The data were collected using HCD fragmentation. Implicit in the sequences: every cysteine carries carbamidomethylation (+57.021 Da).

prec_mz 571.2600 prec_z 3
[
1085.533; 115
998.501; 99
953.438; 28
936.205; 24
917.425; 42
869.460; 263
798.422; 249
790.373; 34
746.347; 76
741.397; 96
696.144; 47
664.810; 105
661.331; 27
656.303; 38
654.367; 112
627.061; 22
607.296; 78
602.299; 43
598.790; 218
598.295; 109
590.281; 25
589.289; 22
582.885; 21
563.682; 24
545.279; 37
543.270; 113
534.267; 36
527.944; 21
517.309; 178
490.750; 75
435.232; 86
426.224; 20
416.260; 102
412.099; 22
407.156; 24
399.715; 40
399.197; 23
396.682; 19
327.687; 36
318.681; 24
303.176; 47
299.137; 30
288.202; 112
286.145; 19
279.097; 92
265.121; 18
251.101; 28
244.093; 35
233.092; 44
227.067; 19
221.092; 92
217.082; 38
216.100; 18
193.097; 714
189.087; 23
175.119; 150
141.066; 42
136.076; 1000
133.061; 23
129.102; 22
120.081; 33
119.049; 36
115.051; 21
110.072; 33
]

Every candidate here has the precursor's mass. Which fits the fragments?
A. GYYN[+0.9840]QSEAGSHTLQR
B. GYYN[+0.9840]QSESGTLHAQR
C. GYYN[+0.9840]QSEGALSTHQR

Result: A, GYYN[+0.9840]QSEAGSHTLQR. Match counts for b and y ions: 18 for A, 11 for B and 12 for C.

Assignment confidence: 0.95
Fragment ions: {"immonium H": 110.072, "immonium Y": 136.076, "y1": 175.119, "int SE-CO": 189.087, "a2": 193.097, "int QS": 216.100, "int SE": 217.082, "b2": 221.092, "int N[+0.9840]Q": 244.093, "int YN[+0.9840]-CO": 251.101, "int YN[+0.9840]": 279.097, "y2": 303.176, "y5-H2O^2+": 318.681, "y5^2+": 327.687, "y7^2+": 399.715, "int YN[+0.9840]Q": 407.156, "y3": 416.260, "y8-H2O^2+": 426.224, "y8^2+": 435.232, "y9-H2O^2+": 490.750, "y4": 517.309, "y10-H2O^2+": 534.267, "y10^2+": 543.270, "y11-H2O^2+": 598.295, "y11-NH3^2+": 598.790, "y11^2+": 607.296, "y5": 654.367, "y12-NH3^2+": 656.303, "y12^2+": 664.810, "y6": 741.397, "y13^2+": 746.347, "y7": 798.422, "y8": 869.460, "y9": 998.501, "y10": 1085.533}